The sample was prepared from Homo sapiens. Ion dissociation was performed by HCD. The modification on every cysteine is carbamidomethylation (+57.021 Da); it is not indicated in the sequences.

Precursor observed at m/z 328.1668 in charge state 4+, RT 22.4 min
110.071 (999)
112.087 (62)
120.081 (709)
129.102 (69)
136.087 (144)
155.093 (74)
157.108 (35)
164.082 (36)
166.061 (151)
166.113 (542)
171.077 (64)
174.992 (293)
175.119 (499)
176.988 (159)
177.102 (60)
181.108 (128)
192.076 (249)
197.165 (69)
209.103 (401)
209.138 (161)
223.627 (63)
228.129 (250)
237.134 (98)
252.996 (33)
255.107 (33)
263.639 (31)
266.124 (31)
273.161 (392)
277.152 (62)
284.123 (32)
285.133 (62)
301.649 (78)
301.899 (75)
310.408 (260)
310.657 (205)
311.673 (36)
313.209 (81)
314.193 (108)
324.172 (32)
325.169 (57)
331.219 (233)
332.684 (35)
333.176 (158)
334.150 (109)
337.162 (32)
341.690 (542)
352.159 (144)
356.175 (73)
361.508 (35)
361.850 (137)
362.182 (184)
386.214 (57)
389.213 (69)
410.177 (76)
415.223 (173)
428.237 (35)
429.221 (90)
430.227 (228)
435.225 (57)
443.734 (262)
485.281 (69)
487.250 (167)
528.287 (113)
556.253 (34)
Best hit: AHQSGFHVDRR, very strong
Mods: none
Molecular formula: C55H84N22O16
Calculated mass: 1308.6436 Da
Explained intensity: 73%
Species: Homo sapiens
Neutral mass: 1308.638 Da
Annotated peaks: 175.119: y1+, 331.219: y2+, 166.113: y2++, 223.627: y3++, 273.161: y4++, 341.690: y5++, 228.129: y5+++, 415.223: y6++, 277.152: y6+++, 443.734: y7++, 487.250: y8++, 325.169: y8+++, 310.408: y10++++, 209.103: b2+, 337.162: b3+, 157.108: y1-H2O+, 313.209: y2-H2O+, 314.193: y2-NH3+, 428.237: y3-H2O+, 429.221: y3-NH3+, 528.287: y4-NH3+, 332.684: y5-H2O++, 333.176: y5-NH3++, 435.225: y7-NH3++, 181.108: a2+, 209.138: HV-CO internal, 237.134: HV internal, 266.124: HQ internal, 285.133: FH internal, 352.159: HVD internal, 410.177: HQSG internal, 110.071: immonium H, 112.087: immonium R-NH3, 120.081: immonium F, 310.657: y10++++ isotope